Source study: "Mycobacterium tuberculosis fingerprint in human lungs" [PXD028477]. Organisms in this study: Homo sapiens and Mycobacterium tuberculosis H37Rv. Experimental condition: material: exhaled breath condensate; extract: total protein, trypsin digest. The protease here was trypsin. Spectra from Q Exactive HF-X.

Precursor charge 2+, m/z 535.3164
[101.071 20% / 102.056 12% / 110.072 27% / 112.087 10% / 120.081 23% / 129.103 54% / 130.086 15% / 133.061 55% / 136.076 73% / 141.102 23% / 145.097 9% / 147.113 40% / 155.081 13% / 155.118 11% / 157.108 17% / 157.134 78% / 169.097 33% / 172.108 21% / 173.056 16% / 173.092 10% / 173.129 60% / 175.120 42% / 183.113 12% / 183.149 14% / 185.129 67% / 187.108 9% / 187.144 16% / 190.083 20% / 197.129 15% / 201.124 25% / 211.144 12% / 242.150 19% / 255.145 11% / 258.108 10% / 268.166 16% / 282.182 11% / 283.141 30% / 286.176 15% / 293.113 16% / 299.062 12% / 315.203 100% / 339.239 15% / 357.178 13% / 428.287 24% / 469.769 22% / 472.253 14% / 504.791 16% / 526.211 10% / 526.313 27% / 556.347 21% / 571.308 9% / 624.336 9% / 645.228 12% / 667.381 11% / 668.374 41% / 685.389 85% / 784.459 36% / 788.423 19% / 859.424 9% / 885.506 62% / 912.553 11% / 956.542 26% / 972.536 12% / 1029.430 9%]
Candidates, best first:
1) LATVEQLPAK (99%)
Modifications: none; Monoisotopic mass: 1068.6179 Da; Mass error: +0.3 ppm; Matched intensity: 58%; Cleavages seen: 8 of 9; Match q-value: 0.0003; Neutral mass: 1068.618 Da
Peak labels: 101.071 = immonium Q | 102.056 = immonium E | 129.103 = y(1)-H2O+ | 130.086 = y(1)-NH3+ | 141.102 = PA-CO internal | 145.097 = AT-CO internal | 147.113 = y(1)+ | 155.081 = AT-H2O internal | 157.134 = a(2)+ | 169.097 = PA internal | 173.092 = AT internal | 183.149 = LP-CO internal | 185.129 = b(2)+ | 201.124 = y(2)-NH3+ | 211.144 = LP internal | 242.150 = QL internal | 258.108 = EQ internal | 268.166 = b(3)-H2O+ | 282.182 = LPA internal | 286.176 = b(3)+ | 315.203 = y(3)+ | 357.178 = VEQ internal | 428.287 = y(4)+ | 469.769 = y(9)-H2O++ | 526.313 = precursor-H2O++ | 556.347 = y(5)+ | 624.336 = b(6)-H2O+ | 667.381 = y(6)-H2O+ | 685.389 = y(6)+ | 784.459 = y(7)+ | 885.506 = y(8)+ | 956.542 = y(9)+